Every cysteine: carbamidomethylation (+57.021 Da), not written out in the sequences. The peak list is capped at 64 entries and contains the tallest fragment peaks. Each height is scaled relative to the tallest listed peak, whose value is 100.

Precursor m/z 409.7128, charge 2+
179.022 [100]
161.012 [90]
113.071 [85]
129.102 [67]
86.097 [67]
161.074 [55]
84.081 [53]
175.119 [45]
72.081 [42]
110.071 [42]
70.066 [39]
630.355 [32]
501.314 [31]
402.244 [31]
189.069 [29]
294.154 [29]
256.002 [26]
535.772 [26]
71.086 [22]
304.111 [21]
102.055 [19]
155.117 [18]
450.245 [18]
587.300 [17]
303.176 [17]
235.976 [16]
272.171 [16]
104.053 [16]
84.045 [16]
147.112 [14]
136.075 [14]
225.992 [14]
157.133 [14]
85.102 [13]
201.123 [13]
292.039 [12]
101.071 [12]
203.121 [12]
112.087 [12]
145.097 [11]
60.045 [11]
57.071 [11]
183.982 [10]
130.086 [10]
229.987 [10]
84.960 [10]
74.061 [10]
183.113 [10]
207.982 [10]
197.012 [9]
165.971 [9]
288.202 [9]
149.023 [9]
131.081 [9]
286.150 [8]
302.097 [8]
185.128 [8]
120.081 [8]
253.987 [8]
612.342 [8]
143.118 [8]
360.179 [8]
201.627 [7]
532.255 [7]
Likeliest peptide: GMEVVQR
Match confidence: confident
Next best: n/a
Mods: none
Chemical formula: C33H59N11O11S
Monoisotopic mass: 817.4116 Da
Mass error: -0.7 ppm
Bonds covered: 5 of 6
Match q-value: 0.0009
Neutral mass: 817.411 Da
Residues whose order the peaks leave open: G1-M2
Explained peaks:
161.074 → a2+
175.119 → y1+
72.081 → immonium V
630.355 → y5+
501.314 → y4+
402.244 → y3+
189.069 → b2+
102.055 → immonium E
303.176 → y2+
104.053 → immonium M
84.045 → immonium E-H2O
101.071 → immonium Q
112.087 → immonium R-NH3
286.150 → y2-NH3+
612.342 → y5-H2O+

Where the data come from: Species in the dataset: Homo sapiens and Mus musculus. Proteins were subjected to digestion with trypsin. These spectra were measured on Q Exactive.